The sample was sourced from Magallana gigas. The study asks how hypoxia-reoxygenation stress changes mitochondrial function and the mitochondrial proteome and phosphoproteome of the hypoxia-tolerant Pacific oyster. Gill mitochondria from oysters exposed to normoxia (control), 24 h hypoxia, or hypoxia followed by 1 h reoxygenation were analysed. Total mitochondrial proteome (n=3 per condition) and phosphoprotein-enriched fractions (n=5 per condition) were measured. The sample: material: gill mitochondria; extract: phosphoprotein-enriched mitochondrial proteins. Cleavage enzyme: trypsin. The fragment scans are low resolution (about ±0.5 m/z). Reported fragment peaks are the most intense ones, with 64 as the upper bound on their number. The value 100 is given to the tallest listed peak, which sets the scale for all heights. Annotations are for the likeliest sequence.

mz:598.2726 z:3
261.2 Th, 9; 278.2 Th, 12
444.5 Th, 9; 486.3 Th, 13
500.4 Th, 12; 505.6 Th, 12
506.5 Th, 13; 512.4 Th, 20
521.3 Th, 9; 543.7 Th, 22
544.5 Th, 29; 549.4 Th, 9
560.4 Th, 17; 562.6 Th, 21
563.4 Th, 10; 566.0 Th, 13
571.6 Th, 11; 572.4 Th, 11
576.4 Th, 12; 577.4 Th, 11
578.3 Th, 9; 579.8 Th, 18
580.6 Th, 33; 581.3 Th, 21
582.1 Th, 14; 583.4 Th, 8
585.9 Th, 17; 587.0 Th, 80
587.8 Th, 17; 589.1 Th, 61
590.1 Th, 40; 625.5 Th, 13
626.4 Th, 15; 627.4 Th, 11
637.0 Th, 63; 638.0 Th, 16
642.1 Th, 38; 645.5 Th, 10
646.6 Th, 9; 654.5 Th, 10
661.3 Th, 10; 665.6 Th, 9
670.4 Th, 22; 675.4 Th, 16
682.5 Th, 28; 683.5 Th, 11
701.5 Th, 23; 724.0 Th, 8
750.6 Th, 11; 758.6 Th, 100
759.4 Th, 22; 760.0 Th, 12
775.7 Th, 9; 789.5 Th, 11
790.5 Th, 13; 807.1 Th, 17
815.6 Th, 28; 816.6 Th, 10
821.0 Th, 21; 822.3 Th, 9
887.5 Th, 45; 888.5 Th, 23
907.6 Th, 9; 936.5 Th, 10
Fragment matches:
| m/z | ion |
|---|---|
| 486.3 | y5+ |
| 500.4 | y9++ |
| 543.7 | y10++ +S |
| 637.0 | y11++ +W |
| 701.5 | y12++ +E |
| 758.6 | y13++ +N |
| 278.2 | b2+ +YN |
| 521.3 | b4+ +NE |
| 512.4 | b8++ |
| 580.6 | b9++ +H |
| 654.5 | b10++ +F |
ID: YNNEWSTQHFPGNAK
ID confidence: firm
Modified residues: none
Elemental formula: C80H109N23O25
Monoisotopic mass: 1791.7965 Da
Share of listed intensity explained: 25%
Cleavages seen: 8 of 14
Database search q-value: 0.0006
Residues whose order the peaks leave open: Y1-N2, T7-Q8, P11-K15